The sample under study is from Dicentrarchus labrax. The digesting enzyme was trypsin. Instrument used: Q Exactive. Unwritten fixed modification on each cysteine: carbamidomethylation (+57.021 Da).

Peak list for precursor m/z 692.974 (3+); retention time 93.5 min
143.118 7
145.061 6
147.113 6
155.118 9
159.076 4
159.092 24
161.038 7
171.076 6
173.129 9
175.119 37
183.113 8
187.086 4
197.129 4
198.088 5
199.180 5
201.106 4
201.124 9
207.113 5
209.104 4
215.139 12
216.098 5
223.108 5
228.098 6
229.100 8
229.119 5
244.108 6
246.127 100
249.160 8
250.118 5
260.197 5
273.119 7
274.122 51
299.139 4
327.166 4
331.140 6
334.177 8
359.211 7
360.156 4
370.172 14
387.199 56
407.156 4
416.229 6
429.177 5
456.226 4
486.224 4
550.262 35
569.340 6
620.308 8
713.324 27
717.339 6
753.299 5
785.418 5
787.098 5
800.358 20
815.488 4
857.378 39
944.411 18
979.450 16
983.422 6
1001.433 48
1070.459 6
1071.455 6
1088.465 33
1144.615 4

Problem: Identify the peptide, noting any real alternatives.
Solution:
- CLISGWGNTSGSGSYYPDR (confidence 99%)

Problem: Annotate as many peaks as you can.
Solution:
246.127: a2
274.122: b2
1001.433: y9
857.378: y7
175.119: y1
550.262: y4
1088.465: y10
713.324: y5
159.092: Imm-W
800.358: y6
944.411: y8
370.172: y3-17
201.124: IS internal
173.129: IS-28 internal
183.113: IS-18 internal
273.119: y2-17
359.211: a3
244.108: GW internal
1071.455: y10-18+i
145.061: SG internal
983.422: y9-18
717.339: b6
1070.459: y10-18
331.140: SGW internal
198.088: NT-18 internal
216.098: NT internal
456.226: b4-18